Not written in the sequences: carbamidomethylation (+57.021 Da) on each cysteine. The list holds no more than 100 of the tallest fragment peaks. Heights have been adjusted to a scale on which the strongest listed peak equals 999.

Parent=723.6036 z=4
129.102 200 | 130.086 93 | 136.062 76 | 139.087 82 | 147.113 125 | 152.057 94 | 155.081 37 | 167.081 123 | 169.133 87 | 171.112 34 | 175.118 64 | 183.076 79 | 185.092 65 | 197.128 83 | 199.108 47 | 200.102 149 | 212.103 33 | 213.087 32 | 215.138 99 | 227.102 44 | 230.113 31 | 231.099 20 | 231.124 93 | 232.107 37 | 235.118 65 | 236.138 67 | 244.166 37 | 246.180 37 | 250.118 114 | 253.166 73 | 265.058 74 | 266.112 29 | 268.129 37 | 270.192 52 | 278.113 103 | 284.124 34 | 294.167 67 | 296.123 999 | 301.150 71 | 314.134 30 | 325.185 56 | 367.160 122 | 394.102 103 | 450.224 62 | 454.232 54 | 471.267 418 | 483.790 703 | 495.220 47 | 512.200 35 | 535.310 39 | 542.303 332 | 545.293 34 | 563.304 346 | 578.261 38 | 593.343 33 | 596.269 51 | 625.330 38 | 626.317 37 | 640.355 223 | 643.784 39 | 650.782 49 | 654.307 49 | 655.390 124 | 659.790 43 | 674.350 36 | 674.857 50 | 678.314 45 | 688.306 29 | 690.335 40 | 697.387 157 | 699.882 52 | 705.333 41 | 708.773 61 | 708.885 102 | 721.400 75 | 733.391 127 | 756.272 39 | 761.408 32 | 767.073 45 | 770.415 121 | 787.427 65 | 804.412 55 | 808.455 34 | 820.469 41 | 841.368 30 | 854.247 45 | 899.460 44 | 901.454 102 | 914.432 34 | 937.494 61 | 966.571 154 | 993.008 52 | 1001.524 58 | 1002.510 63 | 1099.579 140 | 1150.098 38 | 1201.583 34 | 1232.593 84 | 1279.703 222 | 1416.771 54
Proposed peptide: S[Phospho]PEAQTPVQEEAKHPTDIRPPEQVK
Confidence in the match: confident
PTMs: phosphorylation on S1; Elemental formula: C121H196N35O45P; Monoisotopic mass: 2890.3862 Da; Precursor error: -0.3 ppm; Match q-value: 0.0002; Protein match: Neurofilament heavy polypeptide (Nefh, P19246); Location: 834-858; Stretches of unproven order: S1-P2, A4-Q5, P7-V8, A12-K13, P15-D17, I18-R19, P20-Q23
Marked peaks: 296.123 = b3-H3PO4, 483.790 = y8++, 640.355 = y11++, 1279.703 = y11, 129.102 = y1-H2O, 697.387 = y6, 966.571 = y8, 200.102 = internal AQ, 1099.579 = y19++, 733.391 = y19+++, 147.113 = y1, 167.081 = b2-H3PO4, 367.160 = b4-H3PO4, 394.102 = b3, 708.885 = y12++, 130.086 = y1-NH3, 169.133 = internal PV-CO, 197.128 = internal PV, 265.058 = b2, 301.150 = internal AQT, 235.118 = internal HP, 937.494 = y16++, 1001.524 = y17++, 325.185 = internal PVQ, 1416.771 = y12, 454.232 = internal PVQE, 270.192 = internal IR, 699.882 = y12-H2O++, 993.008 = y17-NH3++, 596.269 = b6-H3PO4, 654.307 = internal PVQEEA, 495.220 = b5-H3PO4, 199.108 = internal TP, 767.073 = y20+++, 227.102 = internal PE, 1150.098 = y20++, 625.330 = y16+++, 246.180 = y2, 914.432 = b17-H3PO4++, 808.455 = y14++, 171.112 = internal TP-CO, 212.103 = internal QT-H2O, 230.113 = internal QT, 314.134 = internal PTD

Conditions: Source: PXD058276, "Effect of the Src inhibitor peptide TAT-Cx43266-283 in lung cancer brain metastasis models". Sample origin: Mus musculus. Experimental condition: extract: phosphopeptides (titanium dioxide enrichment). Proteins were digested with trypsin. MS used: Q Exactive.